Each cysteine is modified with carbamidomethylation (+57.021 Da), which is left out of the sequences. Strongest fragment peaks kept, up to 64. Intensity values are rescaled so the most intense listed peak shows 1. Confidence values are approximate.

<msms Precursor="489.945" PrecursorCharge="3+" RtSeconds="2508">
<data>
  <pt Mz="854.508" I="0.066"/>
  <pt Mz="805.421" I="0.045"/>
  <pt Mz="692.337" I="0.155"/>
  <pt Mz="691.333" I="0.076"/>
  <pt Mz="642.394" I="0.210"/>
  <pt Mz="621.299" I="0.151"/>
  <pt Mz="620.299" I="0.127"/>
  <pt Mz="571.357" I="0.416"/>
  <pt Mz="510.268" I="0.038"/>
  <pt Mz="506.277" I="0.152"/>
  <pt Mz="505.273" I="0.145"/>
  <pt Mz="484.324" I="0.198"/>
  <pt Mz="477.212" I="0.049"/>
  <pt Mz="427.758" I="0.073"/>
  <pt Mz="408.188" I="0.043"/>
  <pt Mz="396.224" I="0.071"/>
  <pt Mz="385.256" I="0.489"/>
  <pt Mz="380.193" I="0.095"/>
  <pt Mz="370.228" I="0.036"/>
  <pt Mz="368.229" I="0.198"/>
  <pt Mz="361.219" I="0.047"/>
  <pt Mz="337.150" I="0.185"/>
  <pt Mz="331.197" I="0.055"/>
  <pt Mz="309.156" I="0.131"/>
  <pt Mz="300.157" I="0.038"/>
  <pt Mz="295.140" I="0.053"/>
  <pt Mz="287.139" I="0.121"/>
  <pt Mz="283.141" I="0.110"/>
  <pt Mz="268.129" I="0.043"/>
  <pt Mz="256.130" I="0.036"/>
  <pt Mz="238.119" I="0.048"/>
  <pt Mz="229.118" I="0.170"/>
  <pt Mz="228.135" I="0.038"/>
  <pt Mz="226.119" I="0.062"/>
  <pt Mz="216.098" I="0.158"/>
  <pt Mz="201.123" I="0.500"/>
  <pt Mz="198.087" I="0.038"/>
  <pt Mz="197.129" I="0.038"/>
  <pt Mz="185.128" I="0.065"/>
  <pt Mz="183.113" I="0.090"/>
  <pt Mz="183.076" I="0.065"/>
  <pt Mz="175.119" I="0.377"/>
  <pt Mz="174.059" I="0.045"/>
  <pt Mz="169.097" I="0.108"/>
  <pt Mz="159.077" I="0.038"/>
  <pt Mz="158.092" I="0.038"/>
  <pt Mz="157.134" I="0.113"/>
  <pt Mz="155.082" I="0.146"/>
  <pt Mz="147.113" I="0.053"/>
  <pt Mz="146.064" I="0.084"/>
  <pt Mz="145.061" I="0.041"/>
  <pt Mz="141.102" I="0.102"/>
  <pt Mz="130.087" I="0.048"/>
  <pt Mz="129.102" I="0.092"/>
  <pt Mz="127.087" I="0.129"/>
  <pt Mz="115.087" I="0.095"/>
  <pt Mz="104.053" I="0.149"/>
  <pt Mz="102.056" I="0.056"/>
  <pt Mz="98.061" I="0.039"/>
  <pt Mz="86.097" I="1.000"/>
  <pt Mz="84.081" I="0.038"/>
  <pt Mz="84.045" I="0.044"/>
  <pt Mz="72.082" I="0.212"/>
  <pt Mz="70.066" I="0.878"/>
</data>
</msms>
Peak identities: 70.07: immonium P, 72.08: immonium V, 84.08: immonium K-NH3, 86.10: immonium L/I, 129.10: y1-H2O, 130.09: y1-NH3, 147.11: y1, 198.09: int ASG-H2O, 201.12: a2, 216.10: int ASG, 228.14: int GAV, 229.12: b2, 283.14: int PAN, 300.16: b3, 331.20: y3, 370.23: y7-H2O^2+, 396.22: int PANL, 427.76: y8^2+, 854.51: y8
Best candidate: DLASGAVPANLKPSK
Match probability: 90%
Mods: none | Calculated mass: 1466.8093 Da | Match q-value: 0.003 | Neutral mass: 1466.813 Da | Residues whose order the peaks leave open: D1-L2, S4-V7, P8-K12, P13-S14

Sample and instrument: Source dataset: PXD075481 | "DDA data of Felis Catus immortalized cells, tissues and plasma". The sample is from Felis catus. Conditions of this sample: material: brain tissue; health: healthy. The protease used was trypsin. Run on Q Exactive HF, fragmented with HCD.